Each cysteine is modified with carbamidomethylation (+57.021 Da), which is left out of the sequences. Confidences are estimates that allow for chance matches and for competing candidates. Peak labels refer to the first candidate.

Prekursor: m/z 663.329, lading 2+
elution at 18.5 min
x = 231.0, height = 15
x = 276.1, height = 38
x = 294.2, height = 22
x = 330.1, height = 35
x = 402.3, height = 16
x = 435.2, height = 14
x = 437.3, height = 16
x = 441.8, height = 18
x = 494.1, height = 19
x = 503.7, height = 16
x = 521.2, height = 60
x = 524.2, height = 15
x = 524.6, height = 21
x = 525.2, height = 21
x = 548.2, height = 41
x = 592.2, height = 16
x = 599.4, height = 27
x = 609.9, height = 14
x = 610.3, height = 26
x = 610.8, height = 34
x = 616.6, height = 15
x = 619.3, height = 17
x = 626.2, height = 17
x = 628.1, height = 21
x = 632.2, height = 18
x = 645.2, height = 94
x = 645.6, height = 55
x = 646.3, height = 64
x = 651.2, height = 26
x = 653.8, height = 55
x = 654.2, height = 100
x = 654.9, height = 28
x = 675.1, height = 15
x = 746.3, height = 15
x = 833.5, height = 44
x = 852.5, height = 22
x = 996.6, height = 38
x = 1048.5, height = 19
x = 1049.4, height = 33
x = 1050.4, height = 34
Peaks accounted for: 675.1 = y6 | 746.3 = y7 | 833.5 = y8 | 996.6 = y9 | 548.2 = y10²⁺ | 231.0 = b2 | 330.1 = b3 | 651.2 = b6 | 654.2 = parent-H2O²⁺
Hits:
- TEVYSAKEEAAK (90%)
Formula: C57H92N14O22 | Matched intensity: 27% | Bonds covered: 5 of 11 | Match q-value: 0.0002 | Species: Prymnesium parvum | Observed mass: 1324.643 Da

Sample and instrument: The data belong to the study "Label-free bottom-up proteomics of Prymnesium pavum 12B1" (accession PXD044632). Material from Prymnesium parvum was analysed. Recorded for this sample: strain: 12B1; material: lyophilized cell pellet; extract: tryptic peptides (urea/SDS lysate). Protease for the digest: trypsin. Instrument used: Orbitrap Fusion. Fragmentation used: CID. Fragment m/z values are accurate only to about 0.5.